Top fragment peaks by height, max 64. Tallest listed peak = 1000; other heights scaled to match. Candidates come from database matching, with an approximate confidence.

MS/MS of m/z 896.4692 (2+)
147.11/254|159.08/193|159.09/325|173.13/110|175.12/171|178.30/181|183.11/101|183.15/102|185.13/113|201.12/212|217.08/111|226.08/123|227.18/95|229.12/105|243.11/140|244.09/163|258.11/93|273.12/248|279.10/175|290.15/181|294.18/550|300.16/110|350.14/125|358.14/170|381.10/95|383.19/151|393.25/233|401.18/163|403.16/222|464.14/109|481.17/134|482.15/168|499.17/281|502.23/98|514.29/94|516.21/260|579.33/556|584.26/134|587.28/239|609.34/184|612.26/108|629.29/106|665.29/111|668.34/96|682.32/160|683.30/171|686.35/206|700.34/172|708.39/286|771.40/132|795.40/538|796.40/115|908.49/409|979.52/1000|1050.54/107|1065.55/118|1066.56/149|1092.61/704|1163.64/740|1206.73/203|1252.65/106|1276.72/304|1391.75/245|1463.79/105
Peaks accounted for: nothing assigned
Top candidate: no peptide assigned

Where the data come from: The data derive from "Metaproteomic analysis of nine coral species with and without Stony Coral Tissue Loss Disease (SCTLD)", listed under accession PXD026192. Sample conditions: organism: Meandrina meandrites; material: coral nubbin (tissue with skeleton). The peptides result from digestion with trypsin. Instrument = Orbitrap Fusion Lumos.